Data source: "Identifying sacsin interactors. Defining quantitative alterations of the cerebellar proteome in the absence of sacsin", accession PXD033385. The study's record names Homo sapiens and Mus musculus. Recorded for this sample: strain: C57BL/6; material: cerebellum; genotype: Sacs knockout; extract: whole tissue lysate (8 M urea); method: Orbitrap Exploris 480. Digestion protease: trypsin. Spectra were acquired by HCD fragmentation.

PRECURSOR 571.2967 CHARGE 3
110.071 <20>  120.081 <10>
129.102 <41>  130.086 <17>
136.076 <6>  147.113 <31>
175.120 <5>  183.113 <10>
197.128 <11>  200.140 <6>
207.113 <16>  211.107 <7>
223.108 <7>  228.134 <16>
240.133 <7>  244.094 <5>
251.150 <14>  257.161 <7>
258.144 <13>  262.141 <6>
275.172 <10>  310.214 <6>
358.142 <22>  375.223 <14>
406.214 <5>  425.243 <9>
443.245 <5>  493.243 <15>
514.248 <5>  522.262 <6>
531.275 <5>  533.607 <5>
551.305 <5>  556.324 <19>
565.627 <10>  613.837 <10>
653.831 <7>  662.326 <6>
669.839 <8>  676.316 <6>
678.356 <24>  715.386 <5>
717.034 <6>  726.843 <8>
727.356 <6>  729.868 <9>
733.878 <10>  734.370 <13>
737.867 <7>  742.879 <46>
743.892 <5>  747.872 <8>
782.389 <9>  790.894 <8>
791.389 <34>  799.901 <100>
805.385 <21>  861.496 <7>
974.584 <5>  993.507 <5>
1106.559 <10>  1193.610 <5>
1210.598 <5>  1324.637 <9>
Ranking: {"INEEDHLRVISMQK": "99%"}
Calculated mass: 1710.8723 Da
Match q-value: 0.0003
Protein: Creatine kinase B-type (Ckb, Q04447)
Protein positions: 229-242
Protein's organism: Mus musculus
Neutral mass: 1710.868 Da
Residues the ladder does not order: R8-V9
Identified fragments:
m/z 110.07: immonium H
m/z 129.10: y1-H2O
m/z 130.09: y1-NH3
m/z 147.11: y1
m/z 200.14: a2
m/z 211.11: b2-NH3
m/z 228.13: b2
m/z 244.09: int NE
m/z 251.15: int HL
m/z 257.16: y2-H2O
m/z 258.14: y2-NH3
m/z 275.17: y2
m/z 406.21: y3
m/z 493.24: y4
m/z 533.61: y13 3+
m/z 556.32: y9 2+
m/z 565.63: precursor-NH3 3+
m/z 613.84: y10 2+
m/z 669.84: y11-NH3 2+
m/z 678.36: y11 2+
m/z 733.88: y12-H2O 2+
m/z 734.37: y12-NH3 2+
m/z 742.88: y12 2+
m/z 790.89: y13-H2O 2+
m/z 791.39: y13-NH3 2+
m/z 799.90: y13 2+
m/z 861.50: y7
m/z 974.58: y8
m/z 1106.56: b9